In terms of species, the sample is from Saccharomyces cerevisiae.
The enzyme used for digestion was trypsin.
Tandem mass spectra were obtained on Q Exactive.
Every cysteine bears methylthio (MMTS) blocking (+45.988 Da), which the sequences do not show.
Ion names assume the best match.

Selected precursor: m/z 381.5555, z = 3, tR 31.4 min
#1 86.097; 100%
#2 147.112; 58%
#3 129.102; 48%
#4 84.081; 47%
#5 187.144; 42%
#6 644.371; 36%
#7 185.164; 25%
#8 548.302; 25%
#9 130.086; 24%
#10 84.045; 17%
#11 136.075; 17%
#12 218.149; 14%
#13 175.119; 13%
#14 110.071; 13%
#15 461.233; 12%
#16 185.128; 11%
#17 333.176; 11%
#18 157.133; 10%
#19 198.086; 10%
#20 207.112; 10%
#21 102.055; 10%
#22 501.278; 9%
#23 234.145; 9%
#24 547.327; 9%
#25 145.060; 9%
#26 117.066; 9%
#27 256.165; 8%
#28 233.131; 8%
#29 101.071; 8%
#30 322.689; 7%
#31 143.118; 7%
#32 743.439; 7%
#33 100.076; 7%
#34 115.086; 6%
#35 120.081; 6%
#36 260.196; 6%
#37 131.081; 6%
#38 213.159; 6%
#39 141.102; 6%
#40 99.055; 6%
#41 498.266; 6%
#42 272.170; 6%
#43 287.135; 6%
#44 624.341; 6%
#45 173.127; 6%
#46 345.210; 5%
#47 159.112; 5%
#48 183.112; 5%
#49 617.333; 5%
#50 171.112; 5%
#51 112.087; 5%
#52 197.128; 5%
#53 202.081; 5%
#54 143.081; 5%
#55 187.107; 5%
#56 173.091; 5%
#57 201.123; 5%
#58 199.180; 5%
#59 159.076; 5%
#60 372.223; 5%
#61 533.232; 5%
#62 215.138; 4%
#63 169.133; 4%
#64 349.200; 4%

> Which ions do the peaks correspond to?
84.045 immonium Q-17; 84.081 immonium K-17; 86.097 immonium L/I; 101.071 immonium Q; 117.066 a2; 129.102 y1-18; 130.086 y1-17; 145.060 b2; 147.112 y1; 198.086 b3-18; 256.165 int. AAI; 287.135 b4; 322.689 y6^2+; 372.223 y7^2+; 498.266 int. PSQGK; 644.371 y6; 743.439 y7

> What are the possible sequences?
GSAAIVPSQGKK
Confidence in the match: 0.99

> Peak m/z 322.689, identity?
Identity of m/z 322.689: y6^2+ - the last 6 residues (PSQGKK), charge 2+.

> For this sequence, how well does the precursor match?
Computed m/z 381.5558, giving -0.7 ppm error.

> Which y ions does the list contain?
y1, y6 and y7.

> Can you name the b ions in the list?
b2 and b4.